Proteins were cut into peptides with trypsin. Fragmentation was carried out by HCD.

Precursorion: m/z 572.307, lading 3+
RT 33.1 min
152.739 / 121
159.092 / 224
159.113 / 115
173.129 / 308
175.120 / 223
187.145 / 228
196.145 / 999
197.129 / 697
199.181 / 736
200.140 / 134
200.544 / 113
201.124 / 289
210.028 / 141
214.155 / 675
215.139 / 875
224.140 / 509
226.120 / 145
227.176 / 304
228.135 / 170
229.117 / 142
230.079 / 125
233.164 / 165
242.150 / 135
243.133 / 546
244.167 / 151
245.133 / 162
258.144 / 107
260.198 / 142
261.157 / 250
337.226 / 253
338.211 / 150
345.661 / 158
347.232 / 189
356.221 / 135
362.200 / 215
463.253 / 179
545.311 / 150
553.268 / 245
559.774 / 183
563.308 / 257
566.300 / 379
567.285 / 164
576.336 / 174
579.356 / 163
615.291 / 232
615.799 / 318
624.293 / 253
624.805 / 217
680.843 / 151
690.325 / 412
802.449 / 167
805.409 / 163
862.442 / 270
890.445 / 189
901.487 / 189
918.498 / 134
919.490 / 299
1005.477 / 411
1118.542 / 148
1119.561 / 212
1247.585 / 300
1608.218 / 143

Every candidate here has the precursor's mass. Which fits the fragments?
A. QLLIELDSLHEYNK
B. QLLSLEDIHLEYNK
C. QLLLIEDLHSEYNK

Chosen: A (QLLIELDSLHEYNK). In terms of matched b and y ions, the counts are 12 for A, 4 for B and 8 for C.

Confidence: confident, 99%
Ion assignments:
  214.155 a2
  224.140 b2-18
  242.150 b2
  261.157 y2
  337.226 b3-18
  338.211 b3-17
  345.661 y5^2+
  356.221 int(LIE)
  553.268 y4
  559.774 y9^2+
  566.300 precursor-18^3+
  579.356 b5-18
  615.291 y10-18^2+
  624.293 y10^2+
  680.843 y11^2+
  690.325 y5
  890.445 y7
  1005.477 y8
  1118.542 y9
  1247.585 y10